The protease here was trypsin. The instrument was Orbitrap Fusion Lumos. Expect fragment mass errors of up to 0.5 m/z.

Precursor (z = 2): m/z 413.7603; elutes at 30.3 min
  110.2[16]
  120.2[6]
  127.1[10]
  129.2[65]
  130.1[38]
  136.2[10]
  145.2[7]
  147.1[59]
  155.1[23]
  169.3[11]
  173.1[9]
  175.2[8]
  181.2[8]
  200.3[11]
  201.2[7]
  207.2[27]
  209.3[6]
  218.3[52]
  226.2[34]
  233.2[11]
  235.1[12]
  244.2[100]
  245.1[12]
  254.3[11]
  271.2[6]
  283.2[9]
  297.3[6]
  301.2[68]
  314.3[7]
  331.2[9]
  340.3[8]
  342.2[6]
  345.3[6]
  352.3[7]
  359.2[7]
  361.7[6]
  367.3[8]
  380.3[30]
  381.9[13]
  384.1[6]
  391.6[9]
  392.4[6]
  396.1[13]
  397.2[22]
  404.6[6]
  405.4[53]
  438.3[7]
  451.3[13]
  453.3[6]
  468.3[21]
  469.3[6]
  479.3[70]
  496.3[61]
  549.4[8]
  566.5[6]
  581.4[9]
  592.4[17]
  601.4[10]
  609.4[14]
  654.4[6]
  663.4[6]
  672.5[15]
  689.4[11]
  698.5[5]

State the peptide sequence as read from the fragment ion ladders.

Precursor neutral mass is 825.506 Da (m/z 413.7603, charge state 2+).

Stepping through the y ions from the C-terminus, beginning from water plus a proton (19.018):
y1 147.1: +128.1 = K/Q
y2 218.3: +71.2 = A
y3 331.2: +112.9 = L/I
y 601.4: +270.2 = maybe N + R; order not shown
y 672.5: +71.1 = A
Beyond the last y ion, up to the whole peptide (MH+): 154.0 = maybe G + P; order not shown

The b ladder begins at 1.007 (a proton) and is read from the N-terminus:
b 155.1: +154.1 = maybe G + P; order not shown
b 226.2: +71.1 = A
b 283.2: +57.0 = G
b 397.2: +114.0 = N
b 496.3: +99.1 = V
b 609.4: +113.1 = L/I
Gap between the last b ion and the whole peptide (MH+, less water): 199.1 = maybe A + K/Q; order not shown

From these steps alone: <154.1>AGNVLA(K/Q). L is written for L/I.

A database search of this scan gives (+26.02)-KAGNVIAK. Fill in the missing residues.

154.1 = (+26.02)-K (calculated 154.111)
Whole peptide: calculated 825.507 Da, measured 825.506.

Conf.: very likely
Peak annotations: 127.1 a1, 129.2 y1-H2O, 147.1 y1, 155.1 b1, 200.3 y2-H2O, 209.3 b2-NH3, 218.3 y2, 226.2 b2, 283.2 b3, 301.2 y6(2+), 314.3 y3-NH3, 331.2 y3, 380.3 b4-NH3, 397.2 b4, 468.3 a5, 479.3 b5-NH3, 496.3 b5, 581.4 a6, 592.4 b6-NH3, 601.4 y6, 609.4 b6, 663.4 b7-NH3, 672.5 y7